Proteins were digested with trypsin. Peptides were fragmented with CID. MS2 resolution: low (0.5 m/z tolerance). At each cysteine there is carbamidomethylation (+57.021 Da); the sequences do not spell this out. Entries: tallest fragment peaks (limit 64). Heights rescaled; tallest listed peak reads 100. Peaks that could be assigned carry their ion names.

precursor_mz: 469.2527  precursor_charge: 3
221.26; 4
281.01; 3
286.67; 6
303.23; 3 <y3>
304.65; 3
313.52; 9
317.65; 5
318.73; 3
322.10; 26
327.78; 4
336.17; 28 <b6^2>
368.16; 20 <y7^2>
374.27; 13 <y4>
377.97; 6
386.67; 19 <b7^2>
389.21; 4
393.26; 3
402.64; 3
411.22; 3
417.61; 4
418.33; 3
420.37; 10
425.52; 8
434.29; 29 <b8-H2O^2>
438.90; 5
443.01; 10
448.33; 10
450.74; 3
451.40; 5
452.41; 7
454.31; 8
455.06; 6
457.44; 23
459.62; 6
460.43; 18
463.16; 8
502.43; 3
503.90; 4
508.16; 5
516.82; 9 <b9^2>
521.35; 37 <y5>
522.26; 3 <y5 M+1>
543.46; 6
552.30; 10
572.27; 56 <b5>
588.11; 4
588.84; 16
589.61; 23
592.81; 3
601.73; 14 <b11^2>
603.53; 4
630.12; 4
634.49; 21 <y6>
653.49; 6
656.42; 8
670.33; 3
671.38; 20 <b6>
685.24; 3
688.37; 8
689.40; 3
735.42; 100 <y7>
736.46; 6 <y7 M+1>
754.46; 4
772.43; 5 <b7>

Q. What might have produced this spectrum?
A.
* REGNDVTLFAVGK (confidence 99%)

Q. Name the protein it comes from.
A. Acetoin:2,6-dichlorophenolindophenol oxidoreductase subunit beta (acoB, O34591), residues 212 to 224.

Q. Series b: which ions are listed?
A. b5, b6, b7, b9 and b11.